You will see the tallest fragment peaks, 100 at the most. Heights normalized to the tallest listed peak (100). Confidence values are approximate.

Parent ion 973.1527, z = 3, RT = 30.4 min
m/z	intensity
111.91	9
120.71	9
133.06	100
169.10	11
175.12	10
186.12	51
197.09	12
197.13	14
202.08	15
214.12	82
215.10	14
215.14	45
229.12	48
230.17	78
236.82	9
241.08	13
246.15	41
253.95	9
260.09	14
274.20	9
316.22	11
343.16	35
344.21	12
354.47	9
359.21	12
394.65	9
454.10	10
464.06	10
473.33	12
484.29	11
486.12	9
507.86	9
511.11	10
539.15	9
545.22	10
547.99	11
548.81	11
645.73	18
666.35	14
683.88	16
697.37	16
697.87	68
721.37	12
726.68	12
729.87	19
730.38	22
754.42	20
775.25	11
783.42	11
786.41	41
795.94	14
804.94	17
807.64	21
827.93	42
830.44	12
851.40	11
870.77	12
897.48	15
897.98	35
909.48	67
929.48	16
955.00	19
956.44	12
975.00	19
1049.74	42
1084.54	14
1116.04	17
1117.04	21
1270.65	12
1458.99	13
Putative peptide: (tmt)-NHK(tmt)EEM(ox)SQLTGQNSGDVNVEIN - probable
Modifications: a TMT 6/10/11-plex tag on the N-terminus, a TMT 6/10/11-plex tag on K3 and oxidation on M6
Chemical formula: C114[13C]8H199N33[15N]2O45S
Calculated monoisotopic mass: 2916.4289 Da
Neutral mass: 2916.436 Da
Peaks accounted for: 133.06: y1 | 230.17: whole tag | 229.12: y2-17 | 827.93: b10-18^2+ | 246.15: y2 | 786.41: b9^2+ | 343.16: internal NVE | 730.38: b8^2+ iso1 | 729.87: b8^2+ | 1116.04: b16^2+ | 929.48: b12^2+ | 260.09: internal SGD | 344.21: b1 | 548.81: b5^2+ | 316.22: a1 | 484.29: b4^2+

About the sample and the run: Species of origin: Mus musculus. The sample: strain: C57BL/6 background; material: tibialis anterior muscle; health: mixed: healthy and Duchenne muscular dystrophy models; time: 80 weeks of age; multiplexed genotypes: wild type, mdx, mdx52 (3 mice each); fraction: IEF fraction 39. Digestion enzyme: trypsin. Acquisition details: instrument Q Exactive, fragmentation HCD.